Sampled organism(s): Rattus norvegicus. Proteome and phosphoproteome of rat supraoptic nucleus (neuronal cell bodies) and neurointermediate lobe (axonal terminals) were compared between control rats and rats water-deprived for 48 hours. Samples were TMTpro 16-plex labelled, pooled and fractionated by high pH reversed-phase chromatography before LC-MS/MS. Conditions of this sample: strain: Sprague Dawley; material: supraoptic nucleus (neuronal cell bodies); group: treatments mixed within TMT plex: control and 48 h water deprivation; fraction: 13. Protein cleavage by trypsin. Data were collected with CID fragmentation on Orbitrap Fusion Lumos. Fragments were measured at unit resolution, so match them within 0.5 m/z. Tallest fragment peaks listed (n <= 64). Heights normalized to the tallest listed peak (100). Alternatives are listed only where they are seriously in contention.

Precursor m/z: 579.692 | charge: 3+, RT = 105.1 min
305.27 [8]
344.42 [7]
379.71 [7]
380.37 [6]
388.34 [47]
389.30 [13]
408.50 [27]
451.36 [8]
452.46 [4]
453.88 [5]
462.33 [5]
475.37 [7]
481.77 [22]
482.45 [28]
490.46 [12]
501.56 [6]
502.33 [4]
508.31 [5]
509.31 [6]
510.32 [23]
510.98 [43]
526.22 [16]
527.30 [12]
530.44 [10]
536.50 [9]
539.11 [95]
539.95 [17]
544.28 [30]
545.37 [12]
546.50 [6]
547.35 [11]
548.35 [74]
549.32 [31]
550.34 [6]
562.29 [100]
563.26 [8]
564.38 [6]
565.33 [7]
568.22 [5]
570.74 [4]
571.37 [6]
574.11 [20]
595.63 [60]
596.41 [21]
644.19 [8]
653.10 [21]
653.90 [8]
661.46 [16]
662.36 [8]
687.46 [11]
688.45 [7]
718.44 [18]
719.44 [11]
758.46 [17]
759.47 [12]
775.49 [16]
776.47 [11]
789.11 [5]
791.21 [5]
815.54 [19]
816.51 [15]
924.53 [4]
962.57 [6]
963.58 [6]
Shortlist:
- (tmtpro)-AVVLAGFGGLN(-nh3)K(tmtpro) [75%]
- none of these [25%]
Peak assignments: y(1) +K(tmtpro) at 451.36; y(2) +N(-nh3) at 548.35; y(3) +L at 661.46; y(4) +G at 718.44; y(5) +G at 775.49; y(5)^2 at 388.34; y(7)^2 +GF at 490.46; b(2) +(tmtpro)-AV at 475.37; b(4) +VL at 687.46; b(6) +AG at 815.54; b(6)^2 at 408.50; b(7) +F at 962.57; b(8)^2 +G at 510.32; b(9)^2 +G at 539.11; b(10)^2 +L at 595.63; b(11)^2 +N(-nh3) at 644.19; b(5) or y(5)-NH3 at 758.46; y(2)+i at 549.32; y(3)+i at 662.36; y(4)+i at 719.44